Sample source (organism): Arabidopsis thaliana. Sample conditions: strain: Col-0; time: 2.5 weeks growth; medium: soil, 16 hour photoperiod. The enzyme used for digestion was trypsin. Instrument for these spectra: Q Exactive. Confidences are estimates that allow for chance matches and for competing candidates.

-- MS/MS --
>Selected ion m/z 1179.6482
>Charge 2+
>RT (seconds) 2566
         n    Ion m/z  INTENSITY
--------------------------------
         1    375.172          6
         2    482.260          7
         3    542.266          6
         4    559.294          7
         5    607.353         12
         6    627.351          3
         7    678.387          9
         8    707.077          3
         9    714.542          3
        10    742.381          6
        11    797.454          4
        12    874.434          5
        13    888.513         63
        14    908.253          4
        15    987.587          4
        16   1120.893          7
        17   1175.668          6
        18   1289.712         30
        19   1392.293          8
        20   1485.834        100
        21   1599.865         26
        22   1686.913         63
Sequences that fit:
1. ALINM[+15.9949]ISNPVNSTVPIAAEIFK | 90%
PTMs: oxidation on M5; Molecular formula: C106H176N26O32S; Monoisotopic mass: 2357.2665 Da; Bond coverage: 10 of 21; Measured neutral mass: 2357.282 Da; Termini: one end was not made by the enzyme; Residues the ladder does not order: A1-M5, P9-V10, S12-T13, P15-I16, A18-K22
Fragment matches: 375.172 = int INM[+15.9949], 482.260 = int PIAAE, 542.266 = b5-NH3, 559.294 = b5, 607.353 = y5, 678.387 = y6, 742.381 = b7-NH3, 888.513 = y8, 987.587 = y9, 1175.668 = y11, 1289.712 = y12, 1485.834 = y14, 1599.865 = y15, 1686.913 = y16